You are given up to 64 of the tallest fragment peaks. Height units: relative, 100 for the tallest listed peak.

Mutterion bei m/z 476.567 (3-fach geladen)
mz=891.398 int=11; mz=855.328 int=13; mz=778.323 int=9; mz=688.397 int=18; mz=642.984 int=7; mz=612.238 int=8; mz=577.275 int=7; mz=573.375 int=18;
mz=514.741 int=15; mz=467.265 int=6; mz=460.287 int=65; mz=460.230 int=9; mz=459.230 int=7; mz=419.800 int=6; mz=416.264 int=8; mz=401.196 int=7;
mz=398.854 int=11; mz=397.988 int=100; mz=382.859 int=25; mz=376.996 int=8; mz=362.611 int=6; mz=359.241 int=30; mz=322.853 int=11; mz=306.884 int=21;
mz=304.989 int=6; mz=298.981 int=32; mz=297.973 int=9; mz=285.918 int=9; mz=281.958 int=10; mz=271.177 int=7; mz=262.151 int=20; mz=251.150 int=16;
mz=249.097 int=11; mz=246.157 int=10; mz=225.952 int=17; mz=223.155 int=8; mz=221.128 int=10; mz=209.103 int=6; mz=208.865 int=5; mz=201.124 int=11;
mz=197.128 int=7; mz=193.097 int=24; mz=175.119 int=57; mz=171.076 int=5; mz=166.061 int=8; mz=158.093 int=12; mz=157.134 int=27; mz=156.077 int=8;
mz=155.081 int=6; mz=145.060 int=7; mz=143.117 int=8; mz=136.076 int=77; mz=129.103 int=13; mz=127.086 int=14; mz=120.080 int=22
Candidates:
1) GSSHNEQDLTALR (99%)
Formula: C57H94N20O23
Monoisotopic mass: 1426.6801 Da
Share of listed intensity explained: 26%
Backbone bonds with an ion: 7 of 12
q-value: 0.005
Precursor neutral mass: 1426.679 Da
Residues whose order the peaks leave open: G1-S2, S3-E6, A11-L12
What each peak is: 145.060 is b2, 158.093 is y1-NH3, 175.119 is y1, 271.177 is y2-NH3, 359.241 is y3, 460.287 is y4, 573.375 is y5, 612.238 is b6, 688.397 is y6, 855.328 is b8

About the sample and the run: Enzymatic digestion was performed using trypsin.